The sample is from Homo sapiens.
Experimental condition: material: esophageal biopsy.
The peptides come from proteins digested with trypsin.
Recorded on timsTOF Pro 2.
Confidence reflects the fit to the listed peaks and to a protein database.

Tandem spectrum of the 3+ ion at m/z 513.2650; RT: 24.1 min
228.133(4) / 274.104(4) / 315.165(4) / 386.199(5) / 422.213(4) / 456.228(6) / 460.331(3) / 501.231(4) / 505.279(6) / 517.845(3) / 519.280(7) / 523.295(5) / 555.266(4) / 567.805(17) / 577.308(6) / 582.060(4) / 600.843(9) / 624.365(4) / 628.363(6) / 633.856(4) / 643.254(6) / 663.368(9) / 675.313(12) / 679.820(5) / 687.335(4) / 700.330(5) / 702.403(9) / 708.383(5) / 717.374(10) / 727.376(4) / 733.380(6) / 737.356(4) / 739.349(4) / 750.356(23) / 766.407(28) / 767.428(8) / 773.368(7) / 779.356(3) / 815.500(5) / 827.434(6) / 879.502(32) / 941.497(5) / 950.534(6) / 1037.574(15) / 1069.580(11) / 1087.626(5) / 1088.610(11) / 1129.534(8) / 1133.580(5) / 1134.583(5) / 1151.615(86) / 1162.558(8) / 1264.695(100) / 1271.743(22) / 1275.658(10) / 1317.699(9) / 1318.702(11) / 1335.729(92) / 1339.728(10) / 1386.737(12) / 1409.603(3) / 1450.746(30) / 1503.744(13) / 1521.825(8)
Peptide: SDALNSAIDKM[+15.9949]TKK, 0.99
Chemical formula: C63H112N18O24S
Theoretical neutral mass: 1536.7818 Da
Precursor mass error: -5.6 ppm
Matched intensity: 63%
Bonds covered: 10 of 13
From protein: Catenin alpha-1 (CTNNA1, P35221)
Location: 361-374
Residues whose order the peaks leave open: D9-K10, T12-K14
Peak annotations:
228.133(4) int(LN) / 274.104(4) b3 / 315.165(4) int(LNS) / 386.199(5) ? / 422.213(4) ? / 456.228(6) ? / 460.331(3) ? / 501.231(4) b5 / 505.279(6) y4-H2O / 517.845(3) ? / 519.280(7) y9^2+ / 523.295(5) y4 / 555.266(4) ? / 567.805(17) y10-NH3^2+ / 577.308(6) ? / 582.060(4) ? / 600.843(9) ? / 624.365(4) ? / 628.363(6) ? / 633.856(4) ? / 643.254(6) ? / 663.368(9) ? / 675.313(12) ? / 679.820(5) ? / 687.335(4) b13-H2O^2+ / 700.330(5) ? / 702.403(9) ? / 708.383(5) ? / 717.374(10) y13-NH3^2+ / 727.376(4) ? / 733.380(6) ? / 737.356(4) ? / 739.349(4) ? / 750.356(23) ? / 766.407(28) y6 / 767.428(8) ? / 773.368(7) ? / 779.356(3) ? / 815.500(5) y7-CH4SO / 827.434(6) ? / 879.502(32) y7 / 941.497(5) ? / 950.534(6) y8 / 1037.574(15) y9 / 1069.580(11) ? / 1087.626(5) ? / 1088.610(11) ? / 1129.534(8) ? / 1133.580(5) y10-H2O / 1134.583(5) y10-NH3 / 1151.615(86) y10 / 1162.558(8) b11 / 1264.695(100) y11 / 1271.743(22) ? / 1275.658(10) ? / 1317.699(9) y12-H2O / 1318.702(11) y12-NH3 / 1335.729(92) y12 / 1339.728(10) ? / 1386.737(12) ? / 1409.603(3) ? / 1450.746(30) y13 / 1503.744(13) ? / 1521.825(8) ?